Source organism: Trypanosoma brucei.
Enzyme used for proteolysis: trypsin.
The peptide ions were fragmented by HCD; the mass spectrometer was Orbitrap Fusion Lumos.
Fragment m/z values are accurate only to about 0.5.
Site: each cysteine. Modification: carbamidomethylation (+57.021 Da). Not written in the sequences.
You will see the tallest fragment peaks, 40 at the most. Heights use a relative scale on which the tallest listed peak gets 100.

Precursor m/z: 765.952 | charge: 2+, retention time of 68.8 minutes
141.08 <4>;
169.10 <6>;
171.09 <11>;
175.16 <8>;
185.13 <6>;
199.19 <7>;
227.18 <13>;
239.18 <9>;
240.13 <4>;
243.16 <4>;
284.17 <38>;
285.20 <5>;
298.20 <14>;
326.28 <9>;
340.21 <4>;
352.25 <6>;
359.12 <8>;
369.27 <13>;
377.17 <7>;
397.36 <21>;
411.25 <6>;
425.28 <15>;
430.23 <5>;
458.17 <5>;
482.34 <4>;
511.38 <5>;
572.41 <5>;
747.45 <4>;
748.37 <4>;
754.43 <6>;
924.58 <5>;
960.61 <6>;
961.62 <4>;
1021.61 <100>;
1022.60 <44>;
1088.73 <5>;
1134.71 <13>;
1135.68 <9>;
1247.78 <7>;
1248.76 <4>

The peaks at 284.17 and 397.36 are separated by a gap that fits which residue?
The gap comes to 113.19. The residue that fits is leucine or isoleucine (L/I), residue mass 113.08.

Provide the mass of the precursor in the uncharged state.
Computed: 1529.889 Da. Method: (m/z − 1.00728) × 2.

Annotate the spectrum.
175.16 (y1) | 425.28 (y3) | 754.43 (y6) | 924.58 (y8) | 1021.61 (y9) | 511.38 (y9++) | 1134.71 (y10) | 1247.78 (y11) | 171.09 (b2) | 284.17 (b3) | 397.36 (b4) | 1088.73 (b11-H2O) | 369.27 (a4) | 482.34 (a5) | 1022.60 (y9 M+1) | 1135.68 (y10 M+1) | 1248.76 (y11 M+1)

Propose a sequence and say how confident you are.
{"VAILLPAVTLDSYR": "99%"}

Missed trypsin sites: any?
Count: 0.

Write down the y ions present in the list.
y1, y3, y6, y8, y9, y10 and y11.